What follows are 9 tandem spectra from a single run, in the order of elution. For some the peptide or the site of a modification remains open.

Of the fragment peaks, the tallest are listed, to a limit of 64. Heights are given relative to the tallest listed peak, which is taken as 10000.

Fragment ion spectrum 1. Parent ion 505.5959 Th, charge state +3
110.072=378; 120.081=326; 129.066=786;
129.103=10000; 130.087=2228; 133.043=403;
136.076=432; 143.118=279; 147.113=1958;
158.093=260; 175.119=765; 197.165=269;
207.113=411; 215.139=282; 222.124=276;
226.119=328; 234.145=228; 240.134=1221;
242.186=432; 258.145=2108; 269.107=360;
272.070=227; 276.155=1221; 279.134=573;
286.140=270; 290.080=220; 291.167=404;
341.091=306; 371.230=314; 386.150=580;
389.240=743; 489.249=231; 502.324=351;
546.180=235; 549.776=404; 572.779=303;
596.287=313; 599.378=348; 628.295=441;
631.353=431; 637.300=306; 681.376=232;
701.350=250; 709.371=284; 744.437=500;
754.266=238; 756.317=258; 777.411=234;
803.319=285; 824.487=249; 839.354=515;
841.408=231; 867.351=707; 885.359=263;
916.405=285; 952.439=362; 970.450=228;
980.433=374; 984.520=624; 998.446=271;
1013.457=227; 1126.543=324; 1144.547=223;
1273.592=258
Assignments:
- 147.113: y1
- 276.155: y2
- 389.240: y3
- 502.324: y4
- 599.378: y5
- 824.487: y7
- 984.520: y8
- 1144.547: y9
- 572.779: y9++
- 1273.592: y10
- 637.300: y10++
- 701.350: y11++
- 242.186: b2
- 371.230: b3
- 916.405: b7
- 1013.457: b8
- 1126.543: b9
- 129.103: y1-H2O
- 130.087: y1-NH3
- 258.145: y2-H2O
- 628.295: y10-H2O++
- 386.150: C[Carbamidomethyl]D[Dehydrated]K internal
- 546.180: C[Carbamidomethyl]C[Carbamidomethyl]D[Dehydrated]K internal
- 133.043: imm C(cam)
Top candidate: LKEC[Carbamidomethyl]C[Carbamidomethyl]D[Dehydrated]KPLLEK - 0.90
Organism: Bos taurus

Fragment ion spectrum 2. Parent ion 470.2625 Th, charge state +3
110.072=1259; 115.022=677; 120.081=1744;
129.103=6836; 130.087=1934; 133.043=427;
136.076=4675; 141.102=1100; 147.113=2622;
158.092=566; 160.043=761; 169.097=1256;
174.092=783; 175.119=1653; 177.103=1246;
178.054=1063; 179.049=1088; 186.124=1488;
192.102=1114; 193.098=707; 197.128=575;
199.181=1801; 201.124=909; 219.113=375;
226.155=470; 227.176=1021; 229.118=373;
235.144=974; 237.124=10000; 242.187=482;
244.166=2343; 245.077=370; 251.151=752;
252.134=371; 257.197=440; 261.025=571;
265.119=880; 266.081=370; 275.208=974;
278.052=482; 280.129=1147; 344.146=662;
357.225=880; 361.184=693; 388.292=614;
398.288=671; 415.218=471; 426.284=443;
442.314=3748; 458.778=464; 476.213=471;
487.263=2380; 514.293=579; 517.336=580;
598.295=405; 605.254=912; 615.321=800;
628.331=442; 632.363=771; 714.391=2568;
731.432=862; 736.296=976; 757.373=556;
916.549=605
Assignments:
- 147.113: y1
- 275.208: y2
- 388.292: y3
- 517.336: y4
- 632.363: y5
- 731.432: y6
- 916.549: y7
- 458.778: y7++
- 265.119: b2
- 129.103: y1-H2O
- 130.087: y1-NH3
- 257.197: y2-H2O
- 514.293: y8-H2O++
- 237.124: a2
- 344.146: VDE internal
- 136.076: imm Y
Top candidate: TYVEK[Carbamidomethyl]VDELKK - 0.90
Organism: Mus musculus

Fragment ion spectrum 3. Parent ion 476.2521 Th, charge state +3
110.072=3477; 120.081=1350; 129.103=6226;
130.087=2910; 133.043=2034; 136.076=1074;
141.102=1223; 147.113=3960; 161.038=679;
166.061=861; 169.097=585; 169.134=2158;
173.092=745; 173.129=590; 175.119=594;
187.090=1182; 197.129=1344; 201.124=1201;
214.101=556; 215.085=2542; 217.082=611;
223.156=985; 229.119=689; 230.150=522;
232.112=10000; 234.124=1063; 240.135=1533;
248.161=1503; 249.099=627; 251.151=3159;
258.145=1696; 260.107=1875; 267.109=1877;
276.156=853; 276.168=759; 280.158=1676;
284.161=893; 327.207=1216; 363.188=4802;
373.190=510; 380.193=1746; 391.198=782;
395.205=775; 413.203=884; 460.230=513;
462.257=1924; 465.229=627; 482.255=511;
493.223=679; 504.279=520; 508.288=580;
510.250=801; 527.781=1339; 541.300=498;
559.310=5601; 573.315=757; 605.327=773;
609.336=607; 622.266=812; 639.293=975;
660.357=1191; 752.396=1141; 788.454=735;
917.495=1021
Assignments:
- 147.113: y1
- 276.156: y2
- 363.188: y3
- 462.257: y4
- 559.310: y5
- 280.158: y5++
- 660.357: y6
- 788.454: y7
- 917.495: y8
- 527.781: y9++
- 260.107: b2
- 373.190: b3
- 510.250: b4
- 639.293: b5
- 129.103: y1-H2O
- 130.087: y1-NH3
- 258.145: y2-H2O
- 173.092: y3-H2O++
- 541.300: y5-H2O
- 133.043: a1
- 232.112: a2
- 482.255: a4
- 169.134: PV-CO internal
- 197.129: PV internal
- 217.082: SE internal
- 223.156: LH-CO internal
- 230.150: KT internal
- 249.099: HE-H2O internal
- 251.151: LH internal
- 267.109: HE internal
- 284.161: PVS internal
- 380.193: LHE internal
- 395.205: HEK internal
- 413.203: PVSE internal
- 508.288: LHEK internal
- 110.072: imm H
Top candidate: C[Carbamidomethyl]VLHEKTPVSEK - 0.99
Organism: Bos taurus

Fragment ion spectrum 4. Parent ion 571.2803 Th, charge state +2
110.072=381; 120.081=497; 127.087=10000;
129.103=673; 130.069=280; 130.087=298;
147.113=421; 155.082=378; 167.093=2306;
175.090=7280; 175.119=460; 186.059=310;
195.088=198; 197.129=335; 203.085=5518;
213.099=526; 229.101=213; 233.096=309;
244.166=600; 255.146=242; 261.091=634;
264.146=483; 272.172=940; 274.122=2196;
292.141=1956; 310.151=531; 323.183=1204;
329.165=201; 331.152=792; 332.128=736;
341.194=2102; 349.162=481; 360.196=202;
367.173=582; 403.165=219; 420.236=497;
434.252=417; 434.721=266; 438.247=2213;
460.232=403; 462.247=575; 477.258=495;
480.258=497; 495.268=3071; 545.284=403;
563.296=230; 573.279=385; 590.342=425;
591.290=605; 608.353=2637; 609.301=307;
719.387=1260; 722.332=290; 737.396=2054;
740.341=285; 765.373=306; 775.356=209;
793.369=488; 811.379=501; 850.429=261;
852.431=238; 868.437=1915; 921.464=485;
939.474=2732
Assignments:
- 147.113: y1
- 341.194: y2
- 438.247: y3
- 495.268: y4
- 608.353: y5
- 737.396: y6
- 868.437: y7
- 434.721: y7++
- 939.474: y8
- 203.085: b2
- 274.122: b3
- 129.103: y1-H2O
- 130.087: y1-NH3
- 323.183: y2-H2O
- 420.236: y3-H2O
- 477.258: y4-H2O
- 719.387: y6-H2O
- 360.196: y6-H2O++
- 850.429: y7-H2O
- 921.464: y8-H2O
- 175.090: a2
- 127.087: GP-CO internal
- 155.082: GP internal
- 233.096: ME-CO internal
- 261.091: ME internal
- 264.146: PH[Carbamidomethyl]-CO internal
- 292.141: PH[Carbamidomethyl] internal
- 332.128: AME internal
- 349.162: GPH[Carbamidomethyl] internal
- 462.247: LGPH[Carbamidomethyl] internal
- 110.072: imm H
Top candidate: AMAMELGPH[Carbamidomethyl]K - 0.90
Organism: Mus musculus

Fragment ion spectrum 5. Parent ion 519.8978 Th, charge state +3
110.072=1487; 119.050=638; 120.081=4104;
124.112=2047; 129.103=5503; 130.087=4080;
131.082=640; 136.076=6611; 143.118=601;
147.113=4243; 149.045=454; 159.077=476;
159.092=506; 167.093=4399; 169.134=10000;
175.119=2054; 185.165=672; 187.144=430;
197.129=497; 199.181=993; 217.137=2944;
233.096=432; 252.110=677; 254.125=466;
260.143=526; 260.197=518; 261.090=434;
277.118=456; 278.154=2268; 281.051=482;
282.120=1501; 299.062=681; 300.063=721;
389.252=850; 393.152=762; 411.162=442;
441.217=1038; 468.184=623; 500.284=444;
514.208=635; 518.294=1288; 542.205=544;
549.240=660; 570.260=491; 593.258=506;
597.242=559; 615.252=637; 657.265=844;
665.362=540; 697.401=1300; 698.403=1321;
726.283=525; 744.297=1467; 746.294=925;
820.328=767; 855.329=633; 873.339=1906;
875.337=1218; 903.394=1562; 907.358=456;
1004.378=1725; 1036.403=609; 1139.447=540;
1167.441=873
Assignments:
- 147.113: y1
- 278.154: y2
- 441.217: y3
- 570.260: y4
- 903.394: y7
- 549.240: y8++
- 129.103: y1-H2O
- 130.087: y1-NH3
- 260.143: y2-H2O
- 277.118: y4-NH3++
- 217.137: a2
- 393.152: ESH[Carbamidomethyl]-H2O internal
- 411.162: ESH[Carbamidomethyl] internal
- 468.184: ESH[Carbamidomethyl]G internal
- 542.205: MESH[Carbamidomethyl] internal
- 110.072: imm H
- 120.081: imm F
- 136.076: imm Y
Top candidate: LMESH[Carbamidomethyl]GFEEYMK - 0.45; alternatively [Carbamidomethyl]-LMESHGFEEYMK - 0.20
Same sequence; the site is what is uncertain.

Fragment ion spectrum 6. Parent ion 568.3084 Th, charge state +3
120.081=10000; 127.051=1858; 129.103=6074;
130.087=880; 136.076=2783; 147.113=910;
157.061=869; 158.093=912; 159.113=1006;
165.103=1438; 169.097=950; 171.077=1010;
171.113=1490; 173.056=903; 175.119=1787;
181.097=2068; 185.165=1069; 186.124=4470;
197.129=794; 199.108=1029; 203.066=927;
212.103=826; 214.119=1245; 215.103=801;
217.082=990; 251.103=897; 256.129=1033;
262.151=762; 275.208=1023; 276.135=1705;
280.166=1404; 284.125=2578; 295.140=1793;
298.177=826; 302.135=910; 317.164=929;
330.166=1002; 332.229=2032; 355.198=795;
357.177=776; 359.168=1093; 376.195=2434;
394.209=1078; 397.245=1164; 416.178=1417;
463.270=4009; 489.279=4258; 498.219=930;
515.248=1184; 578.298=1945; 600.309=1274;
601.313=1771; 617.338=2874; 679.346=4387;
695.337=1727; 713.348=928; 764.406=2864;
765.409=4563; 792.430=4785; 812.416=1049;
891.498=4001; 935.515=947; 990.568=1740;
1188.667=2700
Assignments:
- 147.113: y1
- 275.208: y2
- 332.229: y3
- 463.270: y4
- 578.298: y5
- 679.346: y6
- 792.430: y7
- 891.498: y8
- 990.568: y9
- 1188.667: y11
- 215.103: b2
- 302.135: b3
- 515.248: b5
- 713.348: b7
- 812.416: b8
- 129.103: y1-H2O
- 130.087: y1-NH3
- 284.125: b3-H2O
- 498.219: b5-NH3
- 695.337: b7-H2O
- 280.166: PTV-H2O internal
- 298.177: PTV internal
- 317.164: MGK internal
- 330.166: LTD internal
- 397.245: PTVV internal
- 416.178: N[Deamidated]SVN internal
Top candidate: VN[Deamidated]SVNPTVVLTDMGKK - 0.95
Organism: Mus musculus

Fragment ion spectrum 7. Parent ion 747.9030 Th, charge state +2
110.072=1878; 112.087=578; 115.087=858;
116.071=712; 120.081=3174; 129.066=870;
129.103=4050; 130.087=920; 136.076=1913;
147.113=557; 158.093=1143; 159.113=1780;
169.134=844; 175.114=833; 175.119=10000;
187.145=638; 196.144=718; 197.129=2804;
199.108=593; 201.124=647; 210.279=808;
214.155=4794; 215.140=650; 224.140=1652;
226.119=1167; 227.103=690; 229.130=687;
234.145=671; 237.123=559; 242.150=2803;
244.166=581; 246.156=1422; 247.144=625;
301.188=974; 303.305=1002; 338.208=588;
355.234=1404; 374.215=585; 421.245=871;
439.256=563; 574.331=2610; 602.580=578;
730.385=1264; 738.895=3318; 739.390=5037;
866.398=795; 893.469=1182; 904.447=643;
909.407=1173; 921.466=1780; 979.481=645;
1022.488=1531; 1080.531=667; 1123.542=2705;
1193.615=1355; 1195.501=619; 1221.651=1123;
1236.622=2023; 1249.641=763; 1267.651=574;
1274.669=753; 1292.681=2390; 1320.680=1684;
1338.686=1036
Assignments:
- 175.119: y1
- 246.156: y2
- 374.215: y3
- 574.331: y5
- 242.150: b2
- 355.234: b3
- 921.466: b8
- 1249.641: b11
- 1320.680: b12
- 158.093: y1-NH3
- 229.130: y2-NH3
- 909.407: y8-NH3
- 1022.488: y9-NH3
- 1123.542: y10-NH3
- 1236.622: y11-NH3
- 224.140: b2-H2O
- 338.208: b3-NH3
- 439.256: b4-NH3
- 904.447: b8-NH3
- 214.155: a2
- 893.469: a8
- 1221.651: a11
- 1292.681: a12
- 738.895: precursor-H2O++
- 739.390: precursor-NH3++
- 187.145: LT-CO internal
- 197.129: LT-H2O internal
- 201.124: LS internal
- 215.140: LT internal
- 112.087: imm R-NH3
Top candidate: QLLTLSNELSQAR, carrying a sodium ion in place of a proton (+21.982 Da) at an undetermined site - 0.90
Organism: Mus musculus

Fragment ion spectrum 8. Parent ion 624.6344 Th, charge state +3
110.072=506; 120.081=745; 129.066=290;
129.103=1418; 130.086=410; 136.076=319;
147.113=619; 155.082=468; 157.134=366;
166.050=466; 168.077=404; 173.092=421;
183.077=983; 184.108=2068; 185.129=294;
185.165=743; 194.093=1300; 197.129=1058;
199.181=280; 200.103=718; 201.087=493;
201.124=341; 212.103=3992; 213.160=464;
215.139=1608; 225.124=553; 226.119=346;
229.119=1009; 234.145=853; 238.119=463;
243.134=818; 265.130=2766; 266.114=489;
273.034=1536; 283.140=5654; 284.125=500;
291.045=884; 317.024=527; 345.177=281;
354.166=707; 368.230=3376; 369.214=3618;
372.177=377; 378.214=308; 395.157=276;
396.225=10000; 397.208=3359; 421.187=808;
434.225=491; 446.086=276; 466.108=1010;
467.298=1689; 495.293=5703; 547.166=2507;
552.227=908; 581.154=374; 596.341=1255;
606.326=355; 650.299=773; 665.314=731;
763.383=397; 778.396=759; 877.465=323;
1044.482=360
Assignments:
- 147.113: y1
- 234.145: y2
- 434.225: y4
- 650.299: y6
- 763.383: y7
- 200.103: b2
- 129.103: y1-H2O
- 130.086: y1-NH3
- 345.177: y3-H2O
- 173.092: y3-H2O++
- 183.077: b2-NH3
Top candidate: AQAELESVSTALSEAESK with a sodium ion in place of a proton (+21.982 Da) (unlocalised) - 0.40

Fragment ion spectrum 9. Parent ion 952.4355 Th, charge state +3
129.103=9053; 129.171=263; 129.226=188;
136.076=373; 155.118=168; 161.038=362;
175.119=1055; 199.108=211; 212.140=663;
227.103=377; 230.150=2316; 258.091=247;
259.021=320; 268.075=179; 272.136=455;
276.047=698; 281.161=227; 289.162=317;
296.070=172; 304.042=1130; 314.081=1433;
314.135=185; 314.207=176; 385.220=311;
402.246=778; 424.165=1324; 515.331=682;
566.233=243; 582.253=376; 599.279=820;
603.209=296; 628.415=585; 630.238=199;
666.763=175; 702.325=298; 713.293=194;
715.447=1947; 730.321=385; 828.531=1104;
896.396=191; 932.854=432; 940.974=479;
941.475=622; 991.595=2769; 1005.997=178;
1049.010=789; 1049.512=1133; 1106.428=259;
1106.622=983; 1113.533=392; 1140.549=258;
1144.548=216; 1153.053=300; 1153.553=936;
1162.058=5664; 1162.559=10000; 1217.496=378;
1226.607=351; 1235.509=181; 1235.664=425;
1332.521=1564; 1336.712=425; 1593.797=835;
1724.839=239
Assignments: nothing assigned
Top candidate: unknown

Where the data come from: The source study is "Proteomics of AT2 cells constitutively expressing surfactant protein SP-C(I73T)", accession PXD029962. Taxon: Mus musculus. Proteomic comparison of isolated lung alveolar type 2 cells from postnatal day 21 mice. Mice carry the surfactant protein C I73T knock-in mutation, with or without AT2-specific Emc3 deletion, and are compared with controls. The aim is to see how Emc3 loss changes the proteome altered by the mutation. Experimental condition: strain: C57BL/6J; material: isolated lung alveolar type 2 cells; genotype: Sftpc I73T knock-in with Emc3 deletion in AT2 cells (I73T/CreERT;Emc3 flox/flox). For digestion, trypsin was used. MS/MS on Q Exactive HF, fragmentation by HCD.